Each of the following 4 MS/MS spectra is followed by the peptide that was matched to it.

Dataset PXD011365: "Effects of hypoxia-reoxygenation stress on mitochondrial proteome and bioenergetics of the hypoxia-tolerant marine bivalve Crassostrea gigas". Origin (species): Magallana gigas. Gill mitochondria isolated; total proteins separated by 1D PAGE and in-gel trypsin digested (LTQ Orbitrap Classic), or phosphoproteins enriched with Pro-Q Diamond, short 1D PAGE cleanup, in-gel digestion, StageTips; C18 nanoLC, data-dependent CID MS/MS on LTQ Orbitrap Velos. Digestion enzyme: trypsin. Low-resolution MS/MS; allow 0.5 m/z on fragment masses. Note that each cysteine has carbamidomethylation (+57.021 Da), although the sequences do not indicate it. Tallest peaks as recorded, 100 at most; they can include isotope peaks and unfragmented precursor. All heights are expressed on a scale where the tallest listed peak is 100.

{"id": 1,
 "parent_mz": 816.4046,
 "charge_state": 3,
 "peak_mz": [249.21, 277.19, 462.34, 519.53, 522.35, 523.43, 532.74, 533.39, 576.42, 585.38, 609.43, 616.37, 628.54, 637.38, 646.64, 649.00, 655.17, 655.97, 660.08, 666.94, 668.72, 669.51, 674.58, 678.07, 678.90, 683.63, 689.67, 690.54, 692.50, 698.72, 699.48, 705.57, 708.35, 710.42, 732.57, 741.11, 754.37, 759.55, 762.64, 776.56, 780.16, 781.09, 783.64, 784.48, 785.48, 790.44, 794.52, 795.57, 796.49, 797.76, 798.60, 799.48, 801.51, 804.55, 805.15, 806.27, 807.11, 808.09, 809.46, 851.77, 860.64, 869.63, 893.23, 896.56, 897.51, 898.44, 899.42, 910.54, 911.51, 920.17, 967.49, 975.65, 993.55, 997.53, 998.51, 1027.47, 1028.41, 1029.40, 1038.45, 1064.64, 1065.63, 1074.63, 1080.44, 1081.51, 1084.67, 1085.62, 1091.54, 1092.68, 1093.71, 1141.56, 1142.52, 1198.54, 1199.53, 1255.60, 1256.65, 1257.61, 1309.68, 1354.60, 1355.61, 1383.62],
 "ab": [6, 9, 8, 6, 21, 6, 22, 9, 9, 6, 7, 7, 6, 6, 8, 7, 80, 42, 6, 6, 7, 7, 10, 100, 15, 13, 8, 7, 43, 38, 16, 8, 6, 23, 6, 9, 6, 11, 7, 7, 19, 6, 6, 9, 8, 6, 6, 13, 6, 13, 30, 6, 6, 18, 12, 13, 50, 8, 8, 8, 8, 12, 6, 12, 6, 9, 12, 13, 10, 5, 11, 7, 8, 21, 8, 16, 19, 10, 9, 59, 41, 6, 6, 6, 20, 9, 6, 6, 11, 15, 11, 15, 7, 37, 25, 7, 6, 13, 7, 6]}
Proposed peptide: YHPEQVNVASGNSPASVTFTVSR (confidence 99%)
Precursor mass error: +1.7 ppm
Residues the ladder does not order: Y1-Q5, V8-A9, S10-N12, P14-A15, T20-V21, S22-R23
Fragment assignments:
462.34: y4
609.43: y5
710.42: y6
809.46: y7
896.56: y8
1064.64: y10
576.42: y11^2
705.57: y14^2
790.44: y16^2
655.17: b5
754.37: b6
1038.45: b9
649.00: b12^2
1383.62: b13
692.50: b13^2
776.56: b15^2
869.63: b17^2
920.17: b18^2
993.55: b19^2
1093.71: b21^2
637.38: b5-18
860.64: b17-18^2
1084.67: b21-18^2
741.11: y15^2 or b14^2
967.49: y9 or b8
655.97: b5 13C
897.51: y8 13C
1065.63: y10 13C

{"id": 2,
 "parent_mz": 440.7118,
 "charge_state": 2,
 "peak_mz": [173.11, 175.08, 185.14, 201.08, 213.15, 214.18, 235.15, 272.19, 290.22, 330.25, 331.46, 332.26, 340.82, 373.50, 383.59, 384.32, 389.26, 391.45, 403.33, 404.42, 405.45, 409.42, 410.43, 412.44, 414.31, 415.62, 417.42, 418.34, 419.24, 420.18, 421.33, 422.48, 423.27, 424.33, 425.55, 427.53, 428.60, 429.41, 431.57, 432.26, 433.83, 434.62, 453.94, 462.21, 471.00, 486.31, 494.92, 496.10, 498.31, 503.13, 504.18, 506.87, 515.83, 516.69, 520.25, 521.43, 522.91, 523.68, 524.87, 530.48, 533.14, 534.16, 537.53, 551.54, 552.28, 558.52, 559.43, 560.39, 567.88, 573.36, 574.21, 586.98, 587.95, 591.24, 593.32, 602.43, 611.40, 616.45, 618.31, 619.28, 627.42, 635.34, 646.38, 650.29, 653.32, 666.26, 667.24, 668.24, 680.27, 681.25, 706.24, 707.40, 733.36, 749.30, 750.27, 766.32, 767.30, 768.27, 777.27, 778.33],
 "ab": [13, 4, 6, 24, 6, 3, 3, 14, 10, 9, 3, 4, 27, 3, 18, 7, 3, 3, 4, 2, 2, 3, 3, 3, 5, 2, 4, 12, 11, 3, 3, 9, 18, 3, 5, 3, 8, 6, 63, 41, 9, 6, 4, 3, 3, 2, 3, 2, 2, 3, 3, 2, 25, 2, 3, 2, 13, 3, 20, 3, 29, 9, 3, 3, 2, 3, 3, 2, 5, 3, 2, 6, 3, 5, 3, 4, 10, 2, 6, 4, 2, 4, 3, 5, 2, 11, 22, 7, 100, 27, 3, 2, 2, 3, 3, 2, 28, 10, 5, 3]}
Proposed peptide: LSFNEDR (confidence 99%)
Precursor mass error: +0.5 ppm
Residues the ladder does not order: none
Fragment assignments:
175.08: y1
290.22: y2
533.14: y4
680.27: y5
340.82: y5^2
767.30: y6
201.08: b2
462.21: b4
591.24: b5
706.24: b6
272.19: y2-18
749.30: y6-18
330.25: b3-18
173.11: a2
431.57: prec-18^2
534.16: y4 13C
681.25: y5 13C
768.27: y6 13C

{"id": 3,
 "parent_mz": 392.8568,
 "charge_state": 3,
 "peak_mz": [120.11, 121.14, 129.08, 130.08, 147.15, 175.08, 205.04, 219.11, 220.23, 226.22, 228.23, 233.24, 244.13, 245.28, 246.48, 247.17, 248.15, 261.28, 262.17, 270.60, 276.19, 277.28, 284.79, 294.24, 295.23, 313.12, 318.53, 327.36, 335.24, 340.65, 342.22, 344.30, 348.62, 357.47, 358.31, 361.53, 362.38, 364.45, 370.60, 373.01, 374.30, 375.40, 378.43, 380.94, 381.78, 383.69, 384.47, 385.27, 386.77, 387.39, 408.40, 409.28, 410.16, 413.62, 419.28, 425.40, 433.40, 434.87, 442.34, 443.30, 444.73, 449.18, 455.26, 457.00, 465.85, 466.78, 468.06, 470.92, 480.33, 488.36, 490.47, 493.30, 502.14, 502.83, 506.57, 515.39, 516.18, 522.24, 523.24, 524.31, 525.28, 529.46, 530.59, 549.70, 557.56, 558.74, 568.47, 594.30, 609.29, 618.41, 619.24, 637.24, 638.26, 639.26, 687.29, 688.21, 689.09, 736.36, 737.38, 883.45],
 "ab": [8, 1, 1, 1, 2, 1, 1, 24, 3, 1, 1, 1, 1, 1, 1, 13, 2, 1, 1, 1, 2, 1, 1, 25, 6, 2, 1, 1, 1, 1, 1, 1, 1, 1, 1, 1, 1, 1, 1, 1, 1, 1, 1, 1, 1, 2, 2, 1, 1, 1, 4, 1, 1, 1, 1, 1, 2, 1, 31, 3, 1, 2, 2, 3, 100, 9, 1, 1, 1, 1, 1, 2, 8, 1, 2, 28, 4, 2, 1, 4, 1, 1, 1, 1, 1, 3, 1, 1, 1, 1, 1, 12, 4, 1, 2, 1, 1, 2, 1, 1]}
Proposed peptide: FVDKYDDFK (confidence 99%)
Precursor mass error: -1.1 ppm
Residues the ladder does not order: K4-Y5, F8-K9
Fragment assignments:
294.24: y2
524.31: y4
408.40: y6^2
465.85: y7^2
515.39: y8^2
247.17: b2
442.34: b7^2
276.19: y2-18
433.40: b7-18^2
219.11: a2
525.28: y4 13C

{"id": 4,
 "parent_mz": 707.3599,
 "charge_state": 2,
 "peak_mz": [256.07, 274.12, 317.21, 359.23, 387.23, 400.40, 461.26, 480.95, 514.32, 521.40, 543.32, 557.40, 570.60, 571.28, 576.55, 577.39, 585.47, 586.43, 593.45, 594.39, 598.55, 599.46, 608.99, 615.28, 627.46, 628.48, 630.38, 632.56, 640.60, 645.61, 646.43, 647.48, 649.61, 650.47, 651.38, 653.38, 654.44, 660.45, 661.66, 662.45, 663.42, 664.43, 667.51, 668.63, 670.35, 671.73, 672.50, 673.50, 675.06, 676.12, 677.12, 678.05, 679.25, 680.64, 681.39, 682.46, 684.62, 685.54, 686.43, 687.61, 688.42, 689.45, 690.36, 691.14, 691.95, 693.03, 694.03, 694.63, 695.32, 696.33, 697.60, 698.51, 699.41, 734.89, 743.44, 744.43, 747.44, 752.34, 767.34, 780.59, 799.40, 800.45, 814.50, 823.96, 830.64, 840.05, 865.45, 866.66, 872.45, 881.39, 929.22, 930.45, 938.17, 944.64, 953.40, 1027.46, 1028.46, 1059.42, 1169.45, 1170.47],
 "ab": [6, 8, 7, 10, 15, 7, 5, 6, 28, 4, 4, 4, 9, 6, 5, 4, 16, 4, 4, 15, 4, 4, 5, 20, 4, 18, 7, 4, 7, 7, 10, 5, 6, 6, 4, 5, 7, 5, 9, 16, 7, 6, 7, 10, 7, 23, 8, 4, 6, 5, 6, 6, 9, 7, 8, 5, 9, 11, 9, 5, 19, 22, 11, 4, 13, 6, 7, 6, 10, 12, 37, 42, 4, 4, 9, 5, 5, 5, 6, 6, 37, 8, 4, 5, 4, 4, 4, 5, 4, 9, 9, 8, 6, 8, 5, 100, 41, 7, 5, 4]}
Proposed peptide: GSEIPMPGAIQASR (confidence 99%)
Precursor mass error: -2.1 ppm
Residues the ladder does not order: G1-E3, P5-M6, P7-I10, Q11-R14
Fragment assignments:
461.26: y4
799.40: y8
1027.46: y10
514.32: y10^2
274.12: b3
387.23: b4
615.28: b6
953.40: b10
256.07: b3-18
359.23: a4
698.51: prec-18^2
800.45: y8 13C
1028.46: y10 13C